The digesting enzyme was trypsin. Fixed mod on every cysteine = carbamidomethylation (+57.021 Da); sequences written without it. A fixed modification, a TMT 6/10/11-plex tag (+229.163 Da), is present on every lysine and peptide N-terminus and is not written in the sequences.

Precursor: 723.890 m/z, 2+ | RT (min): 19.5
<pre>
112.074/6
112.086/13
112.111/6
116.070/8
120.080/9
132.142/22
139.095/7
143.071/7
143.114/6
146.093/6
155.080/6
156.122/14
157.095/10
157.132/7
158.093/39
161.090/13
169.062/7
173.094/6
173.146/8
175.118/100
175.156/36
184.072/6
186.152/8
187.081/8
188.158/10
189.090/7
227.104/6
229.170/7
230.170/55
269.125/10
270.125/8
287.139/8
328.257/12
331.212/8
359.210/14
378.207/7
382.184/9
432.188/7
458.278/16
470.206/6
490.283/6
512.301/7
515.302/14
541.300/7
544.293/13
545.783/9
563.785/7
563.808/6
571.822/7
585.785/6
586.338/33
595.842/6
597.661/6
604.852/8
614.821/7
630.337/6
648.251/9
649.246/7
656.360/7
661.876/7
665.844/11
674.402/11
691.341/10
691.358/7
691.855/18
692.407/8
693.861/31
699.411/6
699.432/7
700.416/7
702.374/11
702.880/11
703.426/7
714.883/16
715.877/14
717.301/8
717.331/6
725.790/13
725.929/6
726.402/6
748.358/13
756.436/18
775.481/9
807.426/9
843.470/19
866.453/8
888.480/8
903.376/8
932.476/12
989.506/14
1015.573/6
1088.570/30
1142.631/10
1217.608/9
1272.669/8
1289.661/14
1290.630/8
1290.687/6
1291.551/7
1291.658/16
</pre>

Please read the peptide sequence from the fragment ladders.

The neutral mass of the precursor (m/z 723.890, 2+) is 1445.765 Da.

y-ion ladder, read starting at the C-terminus, from H2O plus a proton (19.018):
y1 175.118: +156.100 = R
y? 691.341: +516.223 = a gap, left open
y? 748.358: +57.017 = G
y? 932.476: +184.118 = possibly A + L/I
y? 989.506: +57.030 = G
y? 1088.570: +99.064 = V
Gap from the last y ion to MH+: 358.20 = E with the terminal +229.16

b series read N-terminus first; origin at a proton (1.007):
b1 359.210: +358.203 = E with the terminal +229.16
b2 458.278: +99.068 = V
b3 515.302: +57.024 = G
b4 586.338: +71.036 = A
b5 699.432: +113.094 = L/I
b6 756.436: +57.004 = G
b7 843.470: +87.034 = S
b? 1272.669: +429.199 = a gap, left open
Remainder from the last b ion to MH+ minus water: 156.09 = R

Combined: EVGALGS[gap 429.199]R. These steps give only the mass of each gap. Each L may be isoleucine.

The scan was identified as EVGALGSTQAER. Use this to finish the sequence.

TQAE weighs 429.186, for the gap of 429.199.
Total: 1445.768 Da calculated, 1445.765 Da from the precursor.

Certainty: 0.99
Annotation:
* 112.086 = imm R-NH3
* 158.093 = y1-NH3
* 175.118 = y1
* 230.170 = whole tag
* 287.139 = y2-NH3
* 331.212 = a1
* 359.210 = b1
* 458.278 = b2
* 515.302 = b3
* 586.338 = b4
* 691.341 = y6
* 699.432 = b5
* 714.883 = prec-H2O^2
* 748.358 = y7
* 756.436 = b6
* 843.470 = b7
* 932.476 = y9
* 989.506 = y10
* 1088.570 = y11
* 1272.669 = b11